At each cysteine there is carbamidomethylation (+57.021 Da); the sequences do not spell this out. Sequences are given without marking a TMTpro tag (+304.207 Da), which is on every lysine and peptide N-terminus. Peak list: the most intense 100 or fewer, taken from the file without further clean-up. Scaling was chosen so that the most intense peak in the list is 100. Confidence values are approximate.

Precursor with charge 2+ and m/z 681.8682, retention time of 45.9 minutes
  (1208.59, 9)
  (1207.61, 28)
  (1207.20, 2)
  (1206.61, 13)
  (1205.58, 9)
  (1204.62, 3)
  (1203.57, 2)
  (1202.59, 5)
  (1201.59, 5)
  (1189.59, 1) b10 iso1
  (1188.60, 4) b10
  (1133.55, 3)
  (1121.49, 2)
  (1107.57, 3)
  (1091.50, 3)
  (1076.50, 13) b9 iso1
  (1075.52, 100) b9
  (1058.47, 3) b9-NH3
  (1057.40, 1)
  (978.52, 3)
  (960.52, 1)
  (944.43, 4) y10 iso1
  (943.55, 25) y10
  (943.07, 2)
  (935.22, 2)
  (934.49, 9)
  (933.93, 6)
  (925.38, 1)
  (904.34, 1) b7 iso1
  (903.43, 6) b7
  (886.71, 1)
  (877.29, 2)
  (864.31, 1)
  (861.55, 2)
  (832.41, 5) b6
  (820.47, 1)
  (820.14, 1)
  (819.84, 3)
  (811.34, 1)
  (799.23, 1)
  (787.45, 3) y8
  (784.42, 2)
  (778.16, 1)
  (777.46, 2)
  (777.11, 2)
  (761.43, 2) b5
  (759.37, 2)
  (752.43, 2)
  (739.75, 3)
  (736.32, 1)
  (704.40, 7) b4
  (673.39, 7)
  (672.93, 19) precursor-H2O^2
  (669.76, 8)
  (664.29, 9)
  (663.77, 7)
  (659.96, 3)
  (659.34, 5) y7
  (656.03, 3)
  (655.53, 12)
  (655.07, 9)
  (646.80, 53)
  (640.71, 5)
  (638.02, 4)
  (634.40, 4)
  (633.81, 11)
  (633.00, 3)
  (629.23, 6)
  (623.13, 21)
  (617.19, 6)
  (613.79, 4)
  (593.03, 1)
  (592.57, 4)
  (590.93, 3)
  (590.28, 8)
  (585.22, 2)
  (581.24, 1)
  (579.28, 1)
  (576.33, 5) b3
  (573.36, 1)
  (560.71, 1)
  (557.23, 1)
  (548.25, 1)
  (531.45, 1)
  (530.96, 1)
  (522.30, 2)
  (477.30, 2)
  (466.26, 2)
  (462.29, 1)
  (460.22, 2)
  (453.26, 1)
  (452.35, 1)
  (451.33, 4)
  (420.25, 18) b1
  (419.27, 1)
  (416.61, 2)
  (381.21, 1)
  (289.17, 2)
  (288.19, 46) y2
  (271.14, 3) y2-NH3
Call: DGVQGAAGDLR
How sure: 0.99
Competing matches: none
Mods: only the fixed ones | Precursor mass error: -0.4 ppm | Share of listed intensity explained: 42% | Bonds covered: 8 of 10 | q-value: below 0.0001 | Species: Streptomyces formicae | Precursor neutral mass: 1361.722 Da | Residues the ladder does not order: G2-V3, G8-D9

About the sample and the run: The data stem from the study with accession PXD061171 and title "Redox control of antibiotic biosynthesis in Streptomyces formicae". Sample: Streptomyces formicae. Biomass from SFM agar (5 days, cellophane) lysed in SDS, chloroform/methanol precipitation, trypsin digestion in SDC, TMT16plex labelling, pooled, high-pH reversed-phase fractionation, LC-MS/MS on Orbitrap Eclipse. Digested with trypsin. Instrument and fragmentation method: Orbitrap Eclipse, CID. Fragment tolerance: 0.5 m/z.